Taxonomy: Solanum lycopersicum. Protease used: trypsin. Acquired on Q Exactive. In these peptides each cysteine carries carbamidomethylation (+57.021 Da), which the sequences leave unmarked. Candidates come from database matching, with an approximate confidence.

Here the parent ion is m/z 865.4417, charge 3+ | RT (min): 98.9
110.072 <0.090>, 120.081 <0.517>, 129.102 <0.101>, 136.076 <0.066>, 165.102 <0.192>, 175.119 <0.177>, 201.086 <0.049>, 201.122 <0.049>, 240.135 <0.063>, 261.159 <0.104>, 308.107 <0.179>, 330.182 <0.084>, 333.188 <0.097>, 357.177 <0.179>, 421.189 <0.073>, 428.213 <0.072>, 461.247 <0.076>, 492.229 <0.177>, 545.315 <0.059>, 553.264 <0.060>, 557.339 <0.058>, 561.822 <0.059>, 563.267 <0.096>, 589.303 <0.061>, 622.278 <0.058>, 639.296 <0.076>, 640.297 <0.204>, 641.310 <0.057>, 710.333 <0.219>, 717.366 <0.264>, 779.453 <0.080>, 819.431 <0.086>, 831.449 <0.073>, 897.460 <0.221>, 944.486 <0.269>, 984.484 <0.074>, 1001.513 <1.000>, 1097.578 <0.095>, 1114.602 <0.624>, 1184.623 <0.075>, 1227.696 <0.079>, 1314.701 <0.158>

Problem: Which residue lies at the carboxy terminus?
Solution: That is arginine (R).

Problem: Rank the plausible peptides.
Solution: FCLAFAPTDGSLSIIGNIQQQGTR
Conf.: 99%
Lower-ranked matches: -

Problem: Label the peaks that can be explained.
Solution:
* 120.081 = F immonium
* 175.119 = y1
* 201.122 = internal SL
* 308.107 = b2
* 333.188 = y3
* 421.189 = b3
* 461.247 = y4
* 492.229 = b4
* 589.303 = y5
* 639.296 = b5
* 710.333 = b6
* 717.366 = y6
* 944.486 = y8
* 984.484 = y9-NH3
* 1001.513 = y9
* 1097.578 = y10-NH3
* 1114.602 = y10
* 1227.696 = y11
* 1314.701 = y12